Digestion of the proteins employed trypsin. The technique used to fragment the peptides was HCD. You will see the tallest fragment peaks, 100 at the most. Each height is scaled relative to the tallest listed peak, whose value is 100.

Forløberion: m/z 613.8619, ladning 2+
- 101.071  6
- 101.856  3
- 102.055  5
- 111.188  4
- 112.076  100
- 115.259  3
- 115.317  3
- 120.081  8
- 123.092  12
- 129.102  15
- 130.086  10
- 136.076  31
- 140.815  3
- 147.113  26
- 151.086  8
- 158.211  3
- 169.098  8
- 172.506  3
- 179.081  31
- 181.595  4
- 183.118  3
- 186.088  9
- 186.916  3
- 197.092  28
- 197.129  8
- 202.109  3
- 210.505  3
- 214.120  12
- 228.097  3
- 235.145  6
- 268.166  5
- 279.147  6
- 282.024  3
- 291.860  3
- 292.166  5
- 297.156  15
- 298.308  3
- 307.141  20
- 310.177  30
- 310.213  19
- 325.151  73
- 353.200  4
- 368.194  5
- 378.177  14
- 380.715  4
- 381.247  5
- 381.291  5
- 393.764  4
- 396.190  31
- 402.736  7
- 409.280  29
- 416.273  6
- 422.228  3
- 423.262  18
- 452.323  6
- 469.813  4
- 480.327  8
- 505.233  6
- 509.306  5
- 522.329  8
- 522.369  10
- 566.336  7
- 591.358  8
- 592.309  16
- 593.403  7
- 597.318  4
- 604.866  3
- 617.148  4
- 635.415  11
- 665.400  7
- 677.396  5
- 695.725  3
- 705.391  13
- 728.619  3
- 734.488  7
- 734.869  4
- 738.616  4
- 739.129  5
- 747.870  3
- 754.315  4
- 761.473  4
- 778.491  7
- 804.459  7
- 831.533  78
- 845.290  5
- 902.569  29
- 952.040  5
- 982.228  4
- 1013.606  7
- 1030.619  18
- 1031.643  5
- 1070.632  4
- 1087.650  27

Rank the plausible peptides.
- (ac)-PGQAPVLVIYK (0.99)

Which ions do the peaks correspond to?
147.11 = y1 | 310.18 = y2 | 423.26 = y3 | 522.33 = y4 | 635.42 = y5 | 734.49 = y6 | 831.53 = y7 | 416.27 = y7²⁺ | 902.57 = y8 | 1030.62 = y9 | 1087.65 = y10 | 197.09 = b2 | 325.15 = b3 | 396.19 = b4 | 592.31 = b6 | 705.39 = b7 | 804.46 = b8 | 129.10 = y1-H2O | 130.09 = y1-NH3 | 292.17 = y2-H2O | 1013.61 = y9-NH3 | 1070.63 = y10-NH3 | 179.08 = b2-H2O | 307.14 = b3-H2O | 378.18 = b4-H2O | 112.08 = a1 | 169.10 = a2 | 297.16 = a3 | 368.19 = a4 | 677.40 = a7 | 604.87 = parent-H2O²⁺ | 186.09 = int. GQ | 197.13 = int. PV | 268.17 = int. APV | 310.21 = int. PVL | 381.25 = int. APVL | 409.28 = int. PVLV | 522.37 = int. PVLVI | 101.07 = imm Q | 136.08 = imm Y

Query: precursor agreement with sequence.
With a calculated m/z of 613.8608, the error comes to +1.8 ppm.

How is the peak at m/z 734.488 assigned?
The peak at m/z 734.488 belongs to y6, i.e. the last 6 residues (VLVIYK), charge 1+.

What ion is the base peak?
mz=112.076; ion=a1; description=the first residue (P), charge 1+, minus CO